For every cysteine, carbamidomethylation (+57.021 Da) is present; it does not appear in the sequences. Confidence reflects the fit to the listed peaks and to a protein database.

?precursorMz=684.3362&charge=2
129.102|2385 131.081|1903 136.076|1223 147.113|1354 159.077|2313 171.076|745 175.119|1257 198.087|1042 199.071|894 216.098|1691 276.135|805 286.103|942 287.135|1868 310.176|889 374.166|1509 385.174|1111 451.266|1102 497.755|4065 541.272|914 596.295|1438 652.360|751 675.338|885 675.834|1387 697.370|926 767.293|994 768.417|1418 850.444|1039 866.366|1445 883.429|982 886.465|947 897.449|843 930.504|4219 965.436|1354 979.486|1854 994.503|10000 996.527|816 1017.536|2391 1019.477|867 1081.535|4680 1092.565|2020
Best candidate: SAQSPEAM(+15.99)VYLR - high
PTMs: oxidation on M8
Calculated monoisotopic mass: 1366.6551 Da
Precursor mass error: +2.0 ppm
Bond coverage: 7 of 11
Stretches of unproven order: S1-A2, E6-A7, M8-V9, Y10-L11
Peak assignments: 131.081 (a2), 136.076 (imm Y), 159.077 (b2), 175.119 (y1), 198.087 (internal-QS-H2O), 216.098 (internal-QS), 287.135 (b3), 374.166 (b4), 385.174 (internal-SPEA), 451.266 (y3), 497.755 (y8^2+), 541.272 (y9^2+), 596.295 (y10-H2O^2+), 697.370 (y5), 897.449 (y7), 930.504 (y8-CH4SO), 994.503 (y8), 1017.536 (y9-CH4SO), 1081.535 (y9)

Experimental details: The analysed material came from Scophthalmus maximus. Digested with trypsin. Measured on Q Exactive HF (HCD).